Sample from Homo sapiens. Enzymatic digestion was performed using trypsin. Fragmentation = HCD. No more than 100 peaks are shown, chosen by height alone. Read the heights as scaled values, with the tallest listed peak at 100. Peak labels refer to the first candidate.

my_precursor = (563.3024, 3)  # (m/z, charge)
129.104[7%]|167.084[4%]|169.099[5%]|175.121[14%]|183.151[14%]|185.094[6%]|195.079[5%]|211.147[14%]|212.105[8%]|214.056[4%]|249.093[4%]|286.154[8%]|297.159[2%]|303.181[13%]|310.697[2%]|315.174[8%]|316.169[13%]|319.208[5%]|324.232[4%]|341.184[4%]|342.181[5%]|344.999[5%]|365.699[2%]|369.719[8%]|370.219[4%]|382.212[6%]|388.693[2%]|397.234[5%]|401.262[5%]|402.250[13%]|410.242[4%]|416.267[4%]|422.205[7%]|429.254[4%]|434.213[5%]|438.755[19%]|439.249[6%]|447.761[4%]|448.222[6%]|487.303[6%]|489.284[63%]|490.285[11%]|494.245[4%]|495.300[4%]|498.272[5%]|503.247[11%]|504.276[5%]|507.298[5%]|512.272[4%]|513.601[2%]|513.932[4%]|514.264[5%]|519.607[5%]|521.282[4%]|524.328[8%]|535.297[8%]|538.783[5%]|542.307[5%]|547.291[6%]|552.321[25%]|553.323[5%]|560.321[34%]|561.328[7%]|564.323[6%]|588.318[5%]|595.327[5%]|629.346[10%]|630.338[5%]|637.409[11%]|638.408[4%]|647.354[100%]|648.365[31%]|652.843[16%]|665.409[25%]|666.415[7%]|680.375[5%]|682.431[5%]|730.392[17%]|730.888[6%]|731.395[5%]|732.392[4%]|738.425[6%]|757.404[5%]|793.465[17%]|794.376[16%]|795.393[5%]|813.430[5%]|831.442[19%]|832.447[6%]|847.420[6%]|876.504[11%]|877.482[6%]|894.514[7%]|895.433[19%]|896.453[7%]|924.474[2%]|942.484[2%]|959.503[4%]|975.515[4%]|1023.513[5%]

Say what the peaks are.
175.121 = y1 +R, 303.181 = y2 +Q, 402.250 = y3 +V, 489.284 = y4 +S, 560.321 = y5 +A, 647.354 = y6 +S, 895.433 = y8 +TM[Oxidation], 448.222 = y8++, 211.147 = b2 +LP, 324.232 = b3 +L, 495.300 = b5 +GN, 552.321 = b6 +G, 665.409 = b7 +I, 793.465 = b8 +Q, 894.514 = b9 +T, 286.154 = y2-NH3, 542.307 = y5-H2O, 629.346 = y6-H2O, 315.174 = y6-H2O++, 730.392 = y7-CH4SO, 388.693 = y7-H2O++, 831.442 = y8-CH4SO, 959.503 = y9-CH4SO, 503.247 = y9-H2O++, 535.297 = b6-NH3, 876.504 = b9-H2O, 877.482 = b9-NH3, 183.151 = a2, 524.328 = a6, 637.409 = a7, 249.093 = TM[Oxidation] internal, 342.181 = LGNG internal, 382.212 = PLGN internal, 490.285 = y4 isotope, 553.323 = b6 isotope, 561.328 = y5 isotope, 638.408 = a7 isotope, 666.415 = b7 isotope, 731.395 = y7-CH4SO isotope, 732.392 = y7-CH4SO 2nd isotope, 832.447 = y8-CH4SO isotope

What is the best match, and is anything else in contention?
LPLGNGIQTM[Oxidation]SASVQR, probability 98%

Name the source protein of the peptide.
Autoimmune regulator (AIRE, O43918), residues 175 to 190.

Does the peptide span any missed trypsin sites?
Zero.

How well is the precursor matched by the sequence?
Referenced to the computed m/z of 563.2980, the error is +7.7 ppm.

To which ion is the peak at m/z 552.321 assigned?
That peak, m/z 552.321, is b6: the first 6 residues (LPLGNG), charge 1+.